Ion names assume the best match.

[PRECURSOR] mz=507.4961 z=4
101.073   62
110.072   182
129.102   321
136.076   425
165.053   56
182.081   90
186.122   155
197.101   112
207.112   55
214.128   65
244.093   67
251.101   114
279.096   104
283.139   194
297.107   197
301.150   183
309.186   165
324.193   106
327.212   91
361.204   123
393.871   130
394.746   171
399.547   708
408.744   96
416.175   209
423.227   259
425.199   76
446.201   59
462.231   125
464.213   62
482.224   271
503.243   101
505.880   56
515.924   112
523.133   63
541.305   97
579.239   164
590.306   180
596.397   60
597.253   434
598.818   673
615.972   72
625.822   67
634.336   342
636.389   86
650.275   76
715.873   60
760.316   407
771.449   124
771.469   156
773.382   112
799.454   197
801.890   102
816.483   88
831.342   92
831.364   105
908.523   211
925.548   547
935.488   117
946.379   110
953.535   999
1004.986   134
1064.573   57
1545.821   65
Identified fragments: 182.081 -> y1 +Y, 297.107 -> y2 +D, 425.199 -> y3 +K, 482.224 -> y4 +G, 597.253 -> y5 +D, 760.316 -> y6 +Y, 831.342 -> y7 +A, 416.175 -> y7(2+), 214.128 -> b2 +GR, 327.212 -> b3 +L, 596.397 -> b5 +LR, 598.818 -> b10(2+), 399.547 -> b10(3+), 634.336 -> b11(2+) +A, 423.227 -> b11(3+), 715.873 -> b12(2+) +Y, 773.382 -> b13(2+) +D, 515.924 -> b13(3+), 801.890 -> b14(2+) +G, 615.972 -> b16(3+) +KD, 279.096 -> y2-H2O, 464.213 -> y4-H2O, 579.239 -> y5-H2O, 197.101 -> b2-NH3, 636.389 -> b6-NH3, 590.306 -> b10-NH3(2+), 625.822 -> b11-NH3(2+), 503.243 -> p-NH3(4+), 186.122 -> internal-GK, 244.093 -> internal-DQ, 301.150 -> internal-DGK, 101.073 -> Imm-Q, 110.072 -> Imm-H, 136.076 -> Imm-Y
Potential peptides:
  GRLLRGHDQYAYDGKDY (high, 99%)
Mods: none | Chemical formula: C89H131N27O28 | Precursor error: -5.1 ppm | Share of listed intensity explained: 56% | Bonds covered: 10 of 16 | Species: Homo sapiens | Precursor neutral mass: 2025.955 Da

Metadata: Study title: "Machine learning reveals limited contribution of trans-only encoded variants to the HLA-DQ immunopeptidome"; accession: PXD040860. The material is from Homo sapiens. Recorded for this sample: run type: fraction series; strain: IHW09004; material: HLA-homozygous B lymphoblastoid cells; medium: RPMI with 15% fetal bovine serum and sodium pyruvate; extract: HLA-DQ-bound peptides (SPVL3 antibody affinity eluate); fraction: RP-HPLC fraction 18. These are peptides measured without any protease digest. Acquired on TripleTOF 5600.